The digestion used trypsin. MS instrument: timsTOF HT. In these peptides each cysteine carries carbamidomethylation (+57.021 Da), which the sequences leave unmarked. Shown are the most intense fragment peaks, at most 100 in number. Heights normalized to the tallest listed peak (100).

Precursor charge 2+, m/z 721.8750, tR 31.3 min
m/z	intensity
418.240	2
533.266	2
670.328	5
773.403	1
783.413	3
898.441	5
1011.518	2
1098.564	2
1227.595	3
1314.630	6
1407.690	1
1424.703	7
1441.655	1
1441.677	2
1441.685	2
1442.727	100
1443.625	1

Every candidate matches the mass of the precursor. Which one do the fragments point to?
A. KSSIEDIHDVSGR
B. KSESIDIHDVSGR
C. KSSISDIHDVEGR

Candidate B, KSESIDIHDVSGR. Matched fragment ions of the b and y series: 8 for A, 10 for B and 2 for C.

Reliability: good, 90%
Ion assignments:
- 418.240: y4
- 533.266: y5
- 670.328: y6
- 773.403: b7
- 783.413: y7
- 898.441: y8
- 1011.518: y9
- 1098.564: y10
- 1227.595: y11
- 1314.630: y12
- 1442.727: precursor